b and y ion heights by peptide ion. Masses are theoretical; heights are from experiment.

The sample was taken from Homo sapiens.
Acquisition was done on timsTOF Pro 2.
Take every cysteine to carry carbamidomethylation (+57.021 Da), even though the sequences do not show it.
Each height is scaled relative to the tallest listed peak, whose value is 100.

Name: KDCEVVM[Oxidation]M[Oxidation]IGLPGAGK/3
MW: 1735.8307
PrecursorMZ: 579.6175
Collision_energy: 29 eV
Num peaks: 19
404.160 35 b3
429.246 100 y5
430.239 21 y9^2+
439.691 35 b7^2+
503.757 36 y10^2+
513.209 36 b8^2+
533.202 41 b4
553.291 39 y11^2+
599.351 46 y7
632.271 24 b5
667.346 39 y13^2+
703.330 33 b12^2+
712.435 26 y8
731.339 37 b6
859.471 7 y9
878.375 23 b7
1025.410 11 b8
1138.494 32 b9
1195.516 18 b10

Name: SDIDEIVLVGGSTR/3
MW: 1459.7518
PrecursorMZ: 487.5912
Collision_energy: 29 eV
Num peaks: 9
420.220 52 y4
431.177 39 b4
477.242 100 y5
560.220 37 b5
576.310 27 y6
673.304 35 b6
689.394 19 y7
772.372 39 b7
885.456 29 b8

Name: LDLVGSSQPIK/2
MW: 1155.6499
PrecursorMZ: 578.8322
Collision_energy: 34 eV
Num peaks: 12
229.118 28 b2
342.202 42 b3
357.250 24 y3
441.271 31 b4
485.308 12 y4
572.340 18 y5
659.372 32 y6
716.394 100 y7
800.415 25 b8
815.462 46 y8
928.546 21 y9
1043.573 11 y10

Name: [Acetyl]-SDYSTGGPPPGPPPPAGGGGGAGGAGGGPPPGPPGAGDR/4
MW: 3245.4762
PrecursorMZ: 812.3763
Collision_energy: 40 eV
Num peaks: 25
335.169 11 y7^2+
347.167 42 y3
408.140 28 b3
460.733 32 y10^2+
475.226 23 y5
495.172 22 b4
509.259 100 y11^2+
572.279 24 y6
594.791 45 y14^2+
653.241 23 b6
669.331 28 y7
687.331 25 y17^2+
710.263 54 b7
722.850 6 y18^2+
726.353 14 y8
823.406 51 y9
904.368 34 b9
920.458 15 y10
949.449 44 y25^2+
1017.511 34 y11
1046.501 11 y27^2+
1058.443 24 b11
1074.533 11 y12
1131.554 19 y13
1188.576 15 y14

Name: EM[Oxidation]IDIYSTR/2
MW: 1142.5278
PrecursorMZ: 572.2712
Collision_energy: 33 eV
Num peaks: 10
276.167 27 y2
277.085 71 b2
363.199 41 y3
505.196 20 b4
526.262 100 y4
618.280 23 b5
639.346 77 y5
754.373 90 y6
867.457 82 y7
1014.492 26 y8

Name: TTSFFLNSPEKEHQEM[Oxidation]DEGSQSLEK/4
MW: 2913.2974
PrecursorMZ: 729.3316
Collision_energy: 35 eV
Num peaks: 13
389.239 54 y3
476.271 51 y4
584.271 14 b5
604.330 44 y5
691.362 64 y6
697.356 31 b6
748.384 61 y7
961.933 100 b16^2+
1008.944 83 y17^2+
1052.460 72 y18^2+
1109.482 14 y19^2+
1166.024 77 y20^2+
1239.558 91 y21^2+

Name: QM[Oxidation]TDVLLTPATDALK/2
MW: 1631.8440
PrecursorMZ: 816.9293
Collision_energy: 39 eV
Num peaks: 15
260.197 34 y2
276.101 22 b2
331.234 35 y3
446.261 29 y4
492.176 51 b4
591.244 29 b5
704.328 37 b6
715.398 100 y7
816.446 76 y8
817.412 67 b7
918.460 10 b8
929.530 63 y9
1042.614 40 y10
1141.683 40 y11
1357.757 42 y13

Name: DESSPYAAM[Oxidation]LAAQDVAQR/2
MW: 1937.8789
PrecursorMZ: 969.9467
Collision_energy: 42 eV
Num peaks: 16
374.215 59 y3
473.283 40 y4
588.310 32 y5
679.257 39 b6
716.369 100 y6
750.294 47 b7
787.406 55 y7
821.331 44 b8
858.443 39 y8
971.527 59 y9
1081.451 39 b10
1118.562 41 y10
1152.488 32 b11
1189.599 71 y11
1223.525 19 b12
1260.636 33 y12

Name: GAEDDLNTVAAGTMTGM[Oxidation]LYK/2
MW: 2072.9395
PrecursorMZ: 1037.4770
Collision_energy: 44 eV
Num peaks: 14
310.176 44 y2
488.162 54 b5
601.246 76 b6
627.317 100 y5
715.289 74 b7
816.337 50 b8
859.405 48 y7
915.405 60 b9
1017.474 44 y9
1057.480 61 b11
1088.511 62 y10
1159.549 59 y11
1258.617 42 y12
1473.708 61 y14

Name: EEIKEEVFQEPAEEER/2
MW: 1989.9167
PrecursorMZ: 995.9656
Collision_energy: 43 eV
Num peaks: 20
259.092 36 b2
304.162 25 y2
372.177 24 b3
433.204 39 y3
500.271 55 b4
562.247 25 y4
629.314 41 b5
633.284 34 y5
730.337 100 y6
758.357 35 b6
857.425 50 b7
859.379 40 y7
987.438 52 y8
1004.494 16 b8
1132.552 12 b9
1134.506 48 y9
1233.575 16 y10
1261.595 16 b10
1362.617 42 y11
1491.660 31 y12

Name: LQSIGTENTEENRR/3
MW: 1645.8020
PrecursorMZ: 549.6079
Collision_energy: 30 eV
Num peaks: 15
242.150 12 b2
329.182 15 b3
445.263 5 y3
459.723 12 y7^2+
524.244 15 y8^2+
574.306 8 y4
574.768 11 y9^2+
603.279 39 y10^2+
659.821 10 y11^2+
703.337 100 y12^2+
703.348 41 y5
736.852 8 b13^2+
767.366 9 y13^2+
804.396 4 y6
843.421 9 b8